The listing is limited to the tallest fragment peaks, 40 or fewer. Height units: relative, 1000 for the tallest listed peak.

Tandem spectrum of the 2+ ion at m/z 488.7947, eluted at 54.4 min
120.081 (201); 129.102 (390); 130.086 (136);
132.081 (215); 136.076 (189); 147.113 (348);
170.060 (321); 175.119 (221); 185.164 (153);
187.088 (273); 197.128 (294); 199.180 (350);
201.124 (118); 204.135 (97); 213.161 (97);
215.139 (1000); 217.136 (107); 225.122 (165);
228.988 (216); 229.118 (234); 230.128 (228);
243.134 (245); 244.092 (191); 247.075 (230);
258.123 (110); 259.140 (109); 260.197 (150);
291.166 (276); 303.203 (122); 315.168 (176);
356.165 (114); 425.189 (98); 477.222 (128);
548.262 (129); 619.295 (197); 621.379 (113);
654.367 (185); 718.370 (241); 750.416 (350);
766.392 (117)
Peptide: LIELYLGR 0.90
Elemental formula: C46H77N11O12
Theoretical neutral mass: 975.5753 Da
Explained intensity: 14%
Cleavages seen: 3 of 7
Order not fixed by the main ion series: L4-G7
Identified fragments: 136.076 -> immonium Y, 175.119 -> y1, 199.180 -> a2, 621.379 -> y5, 750.416 -> y6

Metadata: Experimental condition: organism: Metallosphaera javensis; material: whole cells; treatment: none (host monoculture). The protease here was trypsin. Instrument: Orbitrap Exploris 480, HCD.